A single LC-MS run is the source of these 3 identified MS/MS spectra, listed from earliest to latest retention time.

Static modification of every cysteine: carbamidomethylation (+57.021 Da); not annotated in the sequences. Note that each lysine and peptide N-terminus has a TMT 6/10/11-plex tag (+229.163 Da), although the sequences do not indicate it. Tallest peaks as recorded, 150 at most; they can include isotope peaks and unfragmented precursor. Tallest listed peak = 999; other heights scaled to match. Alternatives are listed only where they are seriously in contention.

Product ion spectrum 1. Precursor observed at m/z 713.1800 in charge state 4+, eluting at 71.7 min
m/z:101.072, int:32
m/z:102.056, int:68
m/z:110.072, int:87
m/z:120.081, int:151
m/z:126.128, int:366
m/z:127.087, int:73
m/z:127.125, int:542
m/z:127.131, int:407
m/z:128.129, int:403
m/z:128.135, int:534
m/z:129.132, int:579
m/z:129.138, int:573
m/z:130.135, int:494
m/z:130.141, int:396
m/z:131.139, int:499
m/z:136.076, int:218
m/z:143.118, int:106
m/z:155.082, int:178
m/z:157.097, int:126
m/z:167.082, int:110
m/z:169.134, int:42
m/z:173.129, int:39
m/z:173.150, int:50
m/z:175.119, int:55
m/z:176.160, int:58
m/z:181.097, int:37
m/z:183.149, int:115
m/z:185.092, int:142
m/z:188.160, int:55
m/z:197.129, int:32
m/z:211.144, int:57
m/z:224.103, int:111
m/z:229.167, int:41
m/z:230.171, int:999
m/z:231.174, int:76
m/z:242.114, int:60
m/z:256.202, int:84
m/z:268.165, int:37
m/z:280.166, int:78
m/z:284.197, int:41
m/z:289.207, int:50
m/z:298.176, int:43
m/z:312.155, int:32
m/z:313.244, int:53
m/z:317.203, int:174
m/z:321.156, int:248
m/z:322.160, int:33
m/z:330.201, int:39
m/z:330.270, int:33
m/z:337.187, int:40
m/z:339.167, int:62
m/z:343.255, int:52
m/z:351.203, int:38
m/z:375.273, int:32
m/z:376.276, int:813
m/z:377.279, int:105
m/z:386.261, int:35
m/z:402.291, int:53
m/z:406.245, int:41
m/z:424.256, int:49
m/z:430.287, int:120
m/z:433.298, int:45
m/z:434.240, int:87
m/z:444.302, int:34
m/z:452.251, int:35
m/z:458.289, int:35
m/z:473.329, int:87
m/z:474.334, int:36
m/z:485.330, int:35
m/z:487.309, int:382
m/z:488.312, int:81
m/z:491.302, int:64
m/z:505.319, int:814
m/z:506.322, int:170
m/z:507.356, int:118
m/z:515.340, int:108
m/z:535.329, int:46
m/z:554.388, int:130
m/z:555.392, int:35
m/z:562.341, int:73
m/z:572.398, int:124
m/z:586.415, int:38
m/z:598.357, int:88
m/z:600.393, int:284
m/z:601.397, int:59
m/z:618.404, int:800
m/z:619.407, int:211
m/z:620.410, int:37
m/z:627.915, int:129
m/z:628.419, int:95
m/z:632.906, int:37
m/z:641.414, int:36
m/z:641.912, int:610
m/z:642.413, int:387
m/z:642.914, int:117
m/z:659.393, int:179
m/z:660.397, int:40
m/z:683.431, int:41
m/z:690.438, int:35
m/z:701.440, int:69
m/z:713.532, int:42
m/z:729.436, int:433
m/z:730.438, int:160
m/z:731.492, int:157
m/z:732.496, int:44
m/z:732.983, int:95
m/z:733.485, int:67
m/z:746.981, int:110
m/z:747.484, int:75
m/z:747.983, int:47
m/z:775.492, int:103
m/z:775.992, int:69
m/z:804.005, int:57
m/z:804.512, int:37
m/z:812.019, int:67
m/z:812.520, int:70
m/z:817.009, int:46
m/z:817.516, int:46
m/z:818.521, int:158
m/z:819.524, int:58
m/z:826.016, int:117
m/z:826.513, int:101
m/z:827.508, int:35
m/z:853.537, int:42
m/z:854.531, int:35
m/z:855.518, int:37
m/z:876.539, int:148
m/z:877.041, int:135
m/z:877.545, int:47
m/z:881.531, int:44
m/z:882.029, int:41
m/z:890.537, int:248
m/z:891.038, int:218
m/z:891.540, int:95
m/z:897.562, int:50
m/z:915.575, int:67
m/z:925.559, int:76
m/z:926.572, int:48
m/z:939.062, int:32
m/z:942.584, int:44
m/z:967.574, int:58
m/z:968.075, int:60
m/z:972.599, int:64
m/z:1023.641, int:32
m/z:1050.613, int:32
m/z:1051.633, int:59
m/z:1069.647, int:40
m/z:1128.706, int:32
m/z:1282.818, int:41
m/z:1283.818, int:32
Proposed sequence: SLGIEPVKPIGTEPGPSILEK at M+1
Estimated confidence: secure, 99%
Precursor neutral mass: 2848.691 Da (M+1 peak) | Order not fixed by the main ion series: P6-V7
Peak labels:
102.06 → imm(E)
126.13 → reporter ion
127.09 → internal PG-CO
127.13 → reporter ion
127.13 → reporter ion
128.13 → reporter ion
128.14 → reporter ion
129.13 → reporter ion
129.14 → reporter ion
130.14 → reporter ion
130.14 → reporter ion
131.14 → reporter ion
155.08 → internal PG
157.10 → internal PS-CO
167.08 → internal PS-H2O
169.13 → internal PV-CO
183.15 → internal PI-CO
185.09 → internal PS
197.13 → internal PV
211.14 → internal PI
224.10 → internal GPS-H2O
230.17 → intact tag
231.17 → intact tag 13C
242.11 → internal GPS
268.17 → internal PIG
280.17 → internal PSI-H2O
284.20 → internal LGI
289.21 → a(1)
298.18 → internal PSI
317.20 → b(1)
339.17 → internal PGPS
376.28 → y(1)
377.28 → y(1) 13C
402.29 → a(2)
430.29 → b(2)
452.25 → internal PGPSI
458.29 → y(6)^2
487.31 → b(3)
488.31 → b(3) 13C
505.32 → y(2)
506.32 → y(2) 13C
535.33 → y(8)^2
554.39 → internal PVK
555.39 → internal PVK 13C
572.40 → a(4)
600.39 → b(4)
601.40 → b(4) 13C
618.40 → y(3)
619.41 → y(3) 13C
620.41 → y(3) 13C2
632.91 → b(8)-H2O^2
641.91 → b(8)^2
642.41 → b(8)^2 13C
642.91 → b(8)^2 13C2
683.43 → internal EPVK
690.44 → b(9)^2
701.44 → a(5)
729.44 → b(5)
730.44 → b(5) 13C
731.49 → y(4)
732.50 → y(4) 13C
746.98 → b(10)^2
747.48 → b(10)^2 13C
747.98 → b(10)^2 13C2
775.49 → b(11)^2
775.99 → b(11)^2 13C
817.01 → b(12)-H2O^2
817.52 → b(12)-H2O^2 13C
818.52 → y(5)
819.52 → y(5) 13C
826.02 → b(12)^2
826.51 → b(12)^2 13C
881.53 → b(13)-H2O^2
882.03 → b(13)-H2O^2 13C
890.54 → b(13)^2
891.04 → b(13)^2 13C
891.54 → b(13)^2 13C2
897.56 → y(6)-H2O
915.58 → y(6)
925.56 → b(7)
939.06 → b(14)^2
967.57 → b(15)^2
968.08 → b(15)^2 13C
972.60 → y(7)
1050.61 → b(17)-H2O^2
1051.63 → y(8)-H2O
1069.65 → y(8)
1282.82 → b(8)
1283.82 → b(8) 13C

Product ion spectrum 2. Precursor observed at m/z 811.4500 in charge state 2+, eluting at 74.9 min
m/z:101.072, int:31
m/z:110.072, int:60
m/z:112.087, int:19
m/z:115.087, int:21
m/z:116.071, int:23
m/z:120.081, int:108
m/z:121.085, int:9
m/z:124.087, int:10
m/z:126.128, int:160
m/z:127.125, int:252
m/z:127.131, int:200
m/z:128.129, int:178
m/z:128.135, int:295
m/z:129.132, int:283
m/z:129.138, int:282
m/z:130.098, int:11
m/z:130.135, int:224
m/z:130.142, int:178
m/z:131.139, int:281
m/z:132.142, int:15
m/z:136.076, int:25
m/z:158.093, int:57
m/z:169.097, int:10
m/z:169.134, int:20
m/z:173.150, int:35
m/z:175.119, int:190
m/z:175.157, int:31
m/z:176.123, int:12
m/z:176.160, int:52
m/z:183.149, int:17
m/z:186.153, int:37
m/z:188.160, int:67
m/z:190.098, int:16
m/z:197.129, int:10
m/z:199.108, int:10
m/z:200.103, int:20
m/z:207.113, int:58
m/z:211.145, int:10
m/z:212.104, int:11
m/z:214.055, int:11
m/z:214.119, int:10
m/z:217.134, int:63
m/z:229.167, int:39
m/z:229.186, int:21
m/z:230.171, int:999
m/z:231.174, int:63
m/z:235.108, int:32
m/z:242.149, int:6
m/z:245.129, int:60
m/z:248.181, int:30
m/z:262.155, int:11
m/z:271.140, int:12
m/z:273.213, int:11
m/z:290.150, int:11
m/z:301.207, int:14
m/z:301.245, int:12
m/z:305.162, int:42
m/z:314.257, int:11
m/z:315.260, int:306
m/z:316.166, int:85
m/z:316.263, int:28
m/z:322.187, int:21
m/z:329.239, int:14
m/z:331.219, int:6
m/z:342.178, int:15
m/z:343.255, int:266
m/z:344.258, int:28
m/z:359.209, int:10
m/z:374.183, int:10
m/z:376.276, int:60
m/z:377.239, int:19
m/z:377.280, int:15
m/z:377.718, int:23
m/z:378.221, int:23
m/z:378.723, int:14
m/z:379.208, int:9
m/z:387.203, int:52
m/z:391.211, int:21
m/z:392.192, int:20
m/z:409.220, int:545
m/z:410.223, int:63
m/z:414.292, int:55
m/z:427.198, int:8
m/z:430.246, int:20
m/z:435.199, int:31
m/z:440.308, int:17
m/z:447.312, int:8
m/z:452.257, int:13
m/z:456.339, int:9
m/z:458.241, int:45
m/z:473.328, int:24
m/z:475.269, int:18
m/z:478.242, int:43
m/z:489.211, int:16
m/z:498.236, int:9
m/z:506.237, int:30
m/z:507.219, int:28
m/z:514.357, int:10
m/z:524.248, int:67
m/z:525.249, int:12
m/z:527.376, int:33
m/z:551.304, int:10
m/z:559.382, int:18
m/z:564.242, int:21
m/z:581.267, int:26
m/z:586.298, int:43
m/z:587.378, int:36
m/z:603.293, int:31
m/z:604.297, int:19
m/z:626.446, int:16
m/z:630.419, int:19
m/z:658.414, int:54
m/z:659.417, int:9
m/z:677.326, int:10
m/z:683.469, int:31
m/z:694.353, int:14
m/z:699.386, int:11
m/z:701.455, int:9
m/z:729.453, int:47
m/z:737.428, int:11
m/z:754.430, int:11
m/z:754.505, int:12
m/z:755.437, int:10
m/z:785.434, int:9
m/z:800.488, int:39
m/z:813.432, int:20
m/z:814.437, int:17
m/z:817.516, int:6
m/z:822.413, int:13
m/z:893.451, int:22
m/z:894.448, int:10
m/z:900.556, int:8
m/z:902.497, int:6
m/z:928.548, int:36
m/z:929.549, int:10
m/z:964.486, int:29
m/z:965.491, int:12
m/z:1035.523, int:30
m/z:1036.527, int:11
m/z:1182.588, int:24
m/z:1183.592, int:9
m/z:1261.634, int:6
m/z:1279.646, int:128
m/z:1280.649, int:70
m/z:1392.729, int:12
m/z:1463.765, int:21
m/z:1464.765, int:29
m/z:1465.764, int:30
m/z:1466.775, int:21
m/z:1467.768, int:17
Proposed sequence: LPFAAAQIGN[Deamidated]SFR
Estimated confidence: secure, 99%
Precursor neutral mass: 1620.885 Da | Order not fixed by the main ion series: none
Peak labels:
101.07 → imm(Q)
112.09 → imm(R-NH3)
120.08 → imm(F)
121.09 → imm(F) 13C
126.13 → reporter ion
127.13 → reporter ion
127.13 → reporter ion
128.13 → reporter ion
128.14 → reporter ion
129.13 → reporter ion
129.14 → reporter ion
130.14 → reporter ion
130.14 → reporter ion
131.14 → reporter ion
132.14 → reporter ion 13C
158.09 → y(1)-NH3
175.12 → y(1)
176.12 → y(1) 13C
200.10 → internal AQ
207.11 → internal SF-CO
214.12 → internal AAA
217.13 → internal PF-CO
230.17 → intact tag
231.17 → intact tag 13C
235.11 → internal SF
242.15 → internal QI
245.13 → internal PF
271.14 → internal AAQ
290.15 → internal FAA
305.16 → y(2)-NH3
315.26 → a(1)
316.17 → internal PFA
316.26 → a(1) 13C
322.19 → y(2)
342.18 → internal AAAQ
343.26 → b(1)
344.26 → b(1) 13C
387.20 → internal PFAA
391.21 → y(3)-H2O
392.19 → y(3)-NH3
409.22 → y(3)
410.22 → y(3) 13C
440.31 → b(2)
458.24 → internal PFAAA
506.24 → y(4)-H2O
507.22 → y(4)-NH3
524.25 → y(4)
525.25 → y(4) 13C
559.38 → a(3)
564.24 → y(5)-NH3
581.27 → y(5)
586.30 → internal PFAAAQ
587.38 → b(3)
630.42 → a(4)
658.41 → b(4)
659.42 → b(4) 13C
677.33 → y(6)-NH3
694.35 → y(6)
701.46 → a(5)
729.45 → b(5)
800.49 → b(6)
822.41 → y(7)
893.45 → y(8)
894.45 → y(8) 13C
900.56 → a(7)
928.55 → b(7)
929.55 → b(7) 13C
964.49 → y(9)
965.49 → y(9) 13C
1035.52 → y(10)
1036.53 → y(10) 13C
1182.59 → y(11)
1183.59 → y(11) 13C
1261.63 → y(12)-H2O
1279.65 → y(12)
1280.65 → y(12) 13C

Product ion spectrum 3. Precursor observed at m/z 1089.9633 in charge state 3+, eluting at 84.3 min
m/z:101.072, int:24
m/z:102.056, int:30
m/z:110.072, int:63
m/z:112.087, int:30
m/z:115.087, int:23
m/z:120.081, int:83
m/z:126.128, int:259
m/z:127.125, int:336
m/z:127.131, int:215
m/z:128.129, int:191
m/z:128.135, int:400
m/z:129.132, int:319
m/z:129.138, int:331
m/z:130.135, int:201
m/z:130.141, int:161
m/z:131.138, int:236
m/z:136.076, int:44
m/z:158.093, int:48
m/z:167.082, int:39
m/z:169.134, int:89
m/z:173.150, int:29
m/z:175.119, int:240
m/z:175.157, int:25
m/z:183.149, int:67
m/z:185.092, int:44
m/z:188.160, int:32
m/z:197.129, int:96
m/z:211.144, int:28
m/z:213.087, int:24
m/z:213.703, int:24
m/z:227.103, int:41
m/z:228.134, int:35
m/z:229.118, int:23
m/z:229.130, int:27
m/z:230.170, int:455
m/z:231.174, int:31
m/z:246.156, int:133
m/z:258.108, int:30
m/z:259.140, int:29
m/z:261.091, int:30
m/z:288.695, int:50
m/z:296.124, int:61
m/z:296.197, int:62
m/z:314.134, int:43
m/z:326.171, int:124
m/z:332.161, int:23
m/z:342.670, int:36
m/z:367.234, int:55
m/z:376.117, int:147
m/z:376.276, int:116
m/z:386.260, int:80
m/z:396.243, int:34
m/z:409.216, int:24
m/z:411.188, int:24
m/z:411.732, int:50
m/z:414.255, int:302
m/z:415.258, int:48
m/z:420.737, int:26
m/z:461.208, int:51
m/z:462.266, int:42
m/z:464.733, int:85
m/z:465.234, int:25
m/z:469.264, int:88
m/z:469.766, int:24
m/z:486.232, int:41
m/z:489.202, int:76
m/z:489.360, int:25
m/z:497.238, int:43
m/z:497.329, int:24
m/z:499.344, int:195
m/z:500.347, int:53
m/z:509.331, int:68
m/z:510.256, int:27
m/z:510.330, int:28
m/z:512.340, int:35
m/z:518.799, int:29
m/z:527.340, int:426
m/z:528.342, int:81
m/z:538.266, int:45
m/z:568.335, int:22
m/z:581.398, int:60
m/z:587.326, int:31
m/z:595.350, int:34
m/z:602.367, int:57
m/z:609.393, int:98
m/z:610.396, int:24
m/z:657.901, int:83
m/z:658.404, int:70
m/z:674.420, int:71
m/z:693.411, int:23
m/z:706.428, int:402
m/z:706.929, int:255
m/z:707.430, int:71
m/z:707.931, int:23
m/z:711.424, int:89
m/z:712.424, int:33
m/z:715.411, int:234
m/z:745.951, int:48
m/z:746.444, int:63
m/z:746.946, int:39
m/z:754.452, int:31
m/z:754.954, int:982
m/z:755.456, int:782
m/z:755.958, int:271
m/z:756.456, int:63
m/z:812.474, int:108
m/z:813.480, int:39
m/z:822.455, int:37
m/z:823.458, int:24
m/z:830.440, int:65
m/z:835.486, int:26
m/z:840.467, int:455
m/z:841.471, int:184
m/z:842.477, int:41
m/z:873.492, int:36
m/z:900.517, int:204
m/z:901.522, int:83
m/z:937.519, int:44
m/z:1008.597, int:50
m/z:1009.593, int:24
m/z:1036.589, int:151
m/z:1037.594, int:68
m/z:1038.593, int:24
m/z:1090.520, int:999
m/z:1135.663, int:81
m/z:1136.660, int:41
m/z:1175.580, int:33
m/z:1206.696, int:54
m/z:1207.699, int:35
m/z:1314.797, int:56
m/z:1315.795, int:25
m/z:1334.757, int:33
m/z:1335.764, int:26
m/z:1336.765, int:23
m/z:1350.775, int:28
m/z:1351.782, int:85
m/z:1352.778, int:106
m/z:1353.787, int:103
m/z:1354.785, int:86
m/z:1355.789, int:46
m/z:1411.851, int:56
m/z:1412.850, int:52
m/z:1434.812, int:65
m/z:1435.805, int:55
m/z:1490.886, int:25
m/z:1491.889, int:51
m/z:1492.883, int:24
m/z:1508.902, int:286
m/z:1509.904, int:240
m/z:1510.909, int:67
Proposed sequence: PSLPSEPVVALDPIDPPGKPEVISVTR
Estimated confidence: secure, 99%
Precursor neutral mass: 3266.868 Da | Order not fixed by the main ion series: P1-S2, P4-S5, L11-D12, P13-I14, G18-K19, P20-E21, V22-I23, S24-T26
Peak labels:
102.06 → imm(E)
112.09 → imm(R-NH3)
126.13 → reporter ion
127.13 → reporter ion
127.13 → reporter ion
128.13 → reporter ion
128.14 → reporter ion
129.13 → reporter ion
129.14 → reporter ion
130.14 → reporter ion
130.14 → reporter ion
131.14 → reporter ion
158.09 → y(1)-NH3
167.08 → internal PS-H2O
169.13 → internal PV-CO
175.12 → y(1)
183.15 → internal LP-CO
185.09 → internal PS
197.13 → internal PV
211.14 → internal LP
213.09 → internal DP
227.10 → internal EP
229.12 → internal LD
230.17 → intact tag
231.17 → intact tag 13C
259.14 → y(2)-NH3
296.12 → internal PSE-H2O
296.20 → internal PVV
314.13 → internal PSE
326.17 → internal EPV
367.23 → internal PVVA
386.26 → a(2)
396.24 → b(2)-H2O
411.19 → internal PSEP
414.26 → b(2)
415.26 → b(2) 13C
462.27 → y(4)
499.34 → a(3)
500.35 → a(3) 13C
509.33 → b(3)-H2O
510.26 → internal PSEPV
510.33 → b(3)-H2O 13C
512.34 → internal PGK
527.34 → b(3)
528.34 → b(3) 13C
609.39 → internal PPGK
610.40 → internal PPGK 13C
657.90 → y(10)^2
658.40 → y(10)^2 13C
674.42 → y(6)
693.41 → b(5)-H2O
706.43 → y(11)^2
706.93 → y(11)^2 13C
707.43 → y(11)^2 13C2
707.93 → y(11)^2 13C3
711.42 → b(5)
712.42 → b(5) 13C
745.95 → y(12)-H2O^2
746.44 → y(12)-NH3^2
746.95 → y(12)-NH3^2 13C
754.95 → y(12)^2
755.46 → y(12)^2 13C
755.96 → y(12)^2 13C2
756.46 → y(12)^2 13C3
812.47 → y(13)^2
822.46 → b(6)-H2O
823.46 → b(6)-H2O 13C
835.49 → internal PPGKPE
840.47 → b(6)
841.47 → b(6) 13C
842.48 → b(6) 13C2
900.52 → y(8)
901.52 → y(8) 13C
937.52 → b(7)
1008.60 → a(8)
1009.59 → a(8) 13C
1036.59 → b(8)
1037.59 → b(8) 13C
1038.59 → b(8) 13C2
1135.66 → b(9)
1136.66 → b(9) 13C
1206.70 → b(10)
1207.70 → b(10) 13C
1314.80 → y(10)
1315.80 → y(10) 13C
1411.85 → y(11)
1412.85 → y(11) 13C
1434.81 → b(12)
1435.81 → b(12) 13C
1490.89 → y(12)-H2O
1508.90 → y(12)
1509.90 → y(12) 13C
1510.91 → y(12) 13C2

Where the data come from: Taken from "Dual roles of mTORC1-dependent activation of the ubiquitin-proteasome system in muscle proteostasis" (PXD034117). Species sampled: Mus musculus. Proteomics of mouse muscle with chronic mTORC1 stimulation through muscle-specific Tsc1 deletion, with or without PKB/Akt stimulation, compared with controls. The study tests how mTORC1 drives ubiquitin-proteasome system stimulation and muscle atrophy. The sample: material: skeletal muscle. The protease here was trypsin. Note that the instrument was Q Exactive HF.